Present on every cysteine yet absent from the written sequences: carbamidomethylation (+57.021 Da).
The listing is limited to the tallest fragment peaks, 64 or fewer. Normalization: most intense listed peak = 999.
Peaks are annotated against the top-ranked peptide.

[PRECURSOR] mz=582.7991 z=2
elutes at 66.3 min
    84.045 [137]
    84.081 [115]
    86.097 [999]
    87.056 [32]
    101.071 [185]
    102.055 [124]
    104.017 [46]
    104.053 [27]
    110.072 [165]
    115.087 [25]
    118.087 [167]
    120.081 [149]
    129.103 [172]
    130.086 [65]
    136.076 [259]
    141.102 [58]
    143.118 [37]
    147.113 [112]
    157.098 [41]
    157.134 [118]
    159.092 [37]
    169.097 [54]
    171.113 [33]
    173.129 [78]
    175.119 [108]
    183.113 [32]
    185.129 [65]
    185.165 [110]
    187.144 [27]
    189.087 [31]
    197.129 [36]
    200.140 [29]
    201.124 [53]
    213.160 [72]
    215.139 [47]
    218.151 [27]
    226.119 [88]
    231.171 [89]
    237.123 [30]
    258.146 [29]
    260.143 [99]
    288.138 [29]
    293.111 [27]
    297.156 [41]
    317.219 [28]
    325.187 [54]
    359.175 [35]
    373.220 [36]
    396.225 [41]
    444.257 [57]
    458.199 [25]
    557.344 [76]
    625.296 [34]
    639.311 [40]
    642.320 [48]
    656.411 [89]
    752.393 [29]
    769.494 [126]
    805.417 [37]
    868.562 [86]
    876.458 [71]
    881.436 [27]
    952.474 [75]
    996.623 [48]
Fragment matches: y1 +V = 118.087; y2 +I = 231.171; b2 +AI = 185.129; b6 = 642.320; y2-H2O = 213.160; b6-NH3 = 625.296; a2 = 157.134; int. TNNQ = 458.199; imm E-H2O = 84.045; imm L/I = 86.097; imm N = 87.056; imm Q = 101.071; imm E = 102.055; imm Y = 136.076
Potential peptides:
- AITNNQYEIV - good, 90%
Molecular formula: C51H81N13O18
Error: +1.2 ppm
Matched intensity: 44%
Backbone bonds with an ion: 4 of 9
Organism: Homo sapiens

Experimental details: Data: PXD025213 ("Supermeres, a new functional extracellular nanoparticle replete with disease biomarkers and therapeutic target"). Species sampled: Homo sapiens. Digestion enzyme: trypsin. The instrument was Q Exactive Plus, and the fragmentation method was HCD.